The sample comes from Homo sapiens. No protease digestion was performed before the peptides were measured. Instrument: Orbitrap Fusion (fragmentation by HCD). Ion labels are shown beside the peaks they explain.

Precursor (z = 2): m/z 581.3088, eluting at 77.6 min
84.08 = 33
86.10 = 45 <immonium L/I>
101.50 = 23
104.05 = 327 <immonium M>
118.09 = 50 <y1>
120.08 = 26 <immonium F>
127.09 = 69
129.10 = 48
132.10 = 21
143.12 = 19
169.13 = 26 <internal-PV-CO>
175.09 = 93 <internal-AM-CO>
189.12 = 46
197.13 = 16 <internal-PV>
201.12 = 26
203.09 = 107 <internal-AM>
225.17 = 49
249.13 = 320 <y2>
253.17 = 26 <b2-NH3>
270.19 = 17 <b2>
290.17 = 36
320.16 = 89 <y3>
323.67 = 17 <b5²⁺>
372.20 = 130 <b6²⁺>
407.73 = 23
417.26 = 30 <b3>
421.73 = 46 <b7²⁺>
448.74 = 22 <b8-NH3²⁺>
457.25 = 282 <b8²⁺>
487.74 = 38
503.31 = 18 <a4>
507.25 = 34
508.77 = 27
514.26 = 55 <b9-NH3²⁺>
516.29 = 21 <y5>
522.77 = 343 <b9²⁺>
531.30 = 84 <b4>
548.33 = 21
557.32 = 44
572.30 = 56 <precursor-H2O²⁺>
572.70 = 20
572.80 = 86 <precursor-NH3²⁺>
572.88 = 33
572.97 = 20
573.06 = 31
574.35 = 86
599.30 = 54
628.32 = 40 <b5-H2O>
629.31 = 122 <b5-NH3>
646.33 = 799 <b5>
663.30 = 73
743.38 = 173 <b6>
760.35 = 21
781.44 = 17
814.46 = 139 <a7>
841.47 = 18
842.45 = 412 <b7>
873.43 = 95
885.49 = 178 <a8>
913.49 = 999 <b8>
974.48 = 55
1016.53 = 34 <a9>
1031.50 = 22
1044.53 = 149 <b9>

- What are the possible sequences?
  RLFNDPVAMV [0.99]

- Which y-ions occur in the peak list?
  y1, y2, y3 and y5.

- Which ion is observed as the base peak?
  The peak at m/z 913.49 is the ion b8, which here means the first 8 residues (RLFNDPVA), charge 1+.

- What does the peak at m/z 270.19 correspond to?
  The identity of the m/z 270.19 peak is b2: the first 2 residues (RL), charge 1+.